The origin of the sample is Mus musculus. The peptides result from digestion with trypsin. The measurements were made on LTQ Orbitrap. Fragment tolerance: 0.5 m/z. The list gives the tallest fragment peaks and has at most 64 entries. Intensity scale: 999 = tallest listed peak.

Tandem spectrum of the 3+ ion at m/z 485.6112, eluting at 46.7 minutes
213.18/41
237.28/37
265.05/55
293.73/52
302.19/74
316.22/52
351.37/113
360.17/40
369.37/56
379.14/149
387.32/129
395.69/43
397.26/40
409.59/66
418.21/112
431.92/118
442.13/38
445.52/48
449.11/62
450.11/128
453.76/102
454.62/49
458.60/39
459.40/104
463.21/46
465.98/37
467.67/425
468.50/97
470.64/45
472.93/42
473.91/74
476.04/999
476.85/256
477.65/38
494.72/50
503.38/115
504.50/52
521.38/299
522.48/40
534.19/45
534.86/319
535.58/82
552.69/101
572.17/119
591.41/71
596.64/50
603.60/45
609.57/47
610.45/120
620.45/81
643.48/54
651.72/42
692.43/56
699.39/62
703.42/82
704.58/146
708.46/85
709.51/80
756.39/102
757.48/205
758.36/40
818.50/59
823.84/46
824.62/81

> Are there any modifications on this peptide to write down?
Yes: a heavy SILAC label on K1 and a heavy SILAC label on K13.

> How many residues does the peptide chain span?
A total of 13 residues.

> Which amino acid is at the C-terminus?
Residue: lysine (K).

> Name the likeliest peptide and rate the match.
K[+6.0201]DHPFGFVAVPTK[+6.0201]
Estimated confidence: 99%
Other contenders: none in contention

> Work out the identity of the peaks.
351.37 = y3 | 521.38 = y5 | 620.45 = y6 | 824.62 = y8 | 534.86 = y10++ | 387.32 = b3 | 418.21 = b7++ | 467.67 = b8++ | 237.28 = y2-NH3 | 503.38 = b9++ or y5-H2O | 522.48 = y5 isotope

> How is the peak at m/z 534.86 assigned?
m/z 534.86 is assigned as y10++, that is, the last 10 residues (PFGFVAVPTK), charge 2+.

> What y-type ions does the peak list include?
y3, y5, y6, y8 and y10.

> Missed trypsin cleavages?
The peptide contains none.